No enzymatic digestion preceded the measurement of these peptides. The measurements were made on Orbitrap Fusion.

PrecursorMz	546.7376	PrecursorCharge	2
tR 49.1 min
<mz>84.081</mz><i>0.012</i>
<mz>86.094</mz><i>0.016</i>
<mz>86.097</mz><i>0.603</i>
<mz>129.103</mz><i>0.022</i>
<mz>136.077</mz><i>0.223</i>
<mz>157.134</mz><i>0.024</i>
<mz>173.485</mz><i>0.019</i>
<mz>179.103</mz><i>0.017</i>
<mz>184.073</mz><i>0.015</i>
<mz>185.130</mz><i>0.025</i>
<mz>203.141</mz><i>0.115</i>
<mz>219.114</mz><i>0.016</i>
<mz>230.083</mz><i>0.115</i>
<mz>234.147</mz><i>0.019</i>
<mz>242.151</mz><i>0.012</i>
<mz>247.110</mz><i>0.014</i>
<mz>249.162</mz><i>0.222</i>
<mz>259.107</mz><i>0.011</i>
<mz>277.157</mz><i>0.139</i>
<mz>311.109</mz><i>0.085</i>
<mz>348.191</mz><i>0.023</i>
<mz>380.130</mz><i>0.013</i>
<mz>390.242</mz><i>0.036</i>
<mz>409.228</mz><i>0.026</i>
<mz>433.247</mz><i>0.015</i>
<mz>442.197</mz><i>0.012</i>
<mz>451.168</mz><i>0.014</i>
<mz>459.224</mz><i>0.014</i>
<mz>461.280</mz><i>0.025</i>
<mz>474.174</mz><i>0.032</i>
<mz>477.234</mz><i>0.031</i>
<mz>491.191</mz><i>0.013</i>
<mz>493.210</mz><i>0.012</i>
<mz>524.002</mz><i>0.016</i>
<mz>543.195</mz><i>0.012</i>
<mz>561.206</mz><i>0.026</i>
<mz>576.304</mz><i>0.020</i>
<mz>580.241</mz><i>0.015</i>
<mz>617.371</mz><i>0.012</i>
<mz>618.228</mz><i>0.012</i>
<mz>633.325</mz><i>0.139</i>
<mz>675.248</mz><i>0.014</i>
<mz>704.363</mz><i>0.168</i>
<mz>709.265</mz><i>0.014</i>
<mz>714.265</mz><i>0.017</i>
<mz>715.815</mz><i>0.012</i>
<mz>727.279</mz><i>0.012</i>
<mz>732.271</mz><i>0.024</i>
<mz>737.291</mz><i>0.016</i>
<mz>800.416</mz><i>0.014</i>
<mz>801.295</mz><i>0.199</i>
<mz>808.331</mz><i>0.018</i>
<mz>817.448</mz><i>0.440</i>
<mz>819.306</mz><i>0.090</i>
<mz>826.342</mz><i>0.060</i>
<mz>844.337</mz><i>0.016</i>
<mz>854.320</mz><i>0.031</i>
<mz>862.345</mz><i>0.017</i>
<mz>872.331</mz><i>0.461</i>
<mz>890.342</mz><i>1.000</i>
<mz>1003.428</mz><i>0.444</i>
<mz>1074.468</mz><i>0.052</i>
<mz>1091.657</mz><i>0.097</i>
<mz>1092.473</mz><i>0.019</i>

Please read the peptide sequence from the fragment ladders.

For the precursor at m/z 546.7376 in charge state 2+, the neutral mass is 1091.461 Da.

b series | from N-terminus | start H+ (1.007):
b2 311.109: +310.102 = a gap that could be M(+15.99) + Y
b3 474.174: +163.065 = Y
b4 561.206: +87.032 = S
b5 618.228: +57.022 = G
b6 675.248: +57.020 = G
b7 732.271: +57.023 = G
b8 819.306: +87.035 = S
b9 890.342: +71.036 = A
b10 1003.428: +113.086 = L/I
From the last b ion up to MH+ less water: 71.03 = A

Putting the steps together: (310.102 Da)YSGGGSALA. This is not a full sequence. Any L could be I.

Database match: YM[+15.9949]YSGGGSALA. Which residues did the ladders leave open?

YM[+15.9949] accounts for the 310.102 gap (calc. 310.099).
Whole peptide: calculated 1091.459 Da, measured 1091.461.

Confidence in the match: 99%
Peak identities: {"86.097": "imm(L/I)", "136.077": "imm(Y)", "185.130": "y2-H2O", "203.141": "y2", "247.110": "b2-CH4SO", "259.107": "internal SGGG", "311.109": "b2", "474.174": "b3", "543.195": "b4-H2O", "561.206": "b4", "618.228": "b5", "675.248": "b6", "714.265": "b7-H2O", "732.271": "b7", "801.295": "b8-H2O", "819.306": "b8", "826.342": "b9-CH4SO", "862.345": "a9", "872.331": "b9-H2O", "890.342": "b9", "1003.428": "b10", "1092.473": "precursor"}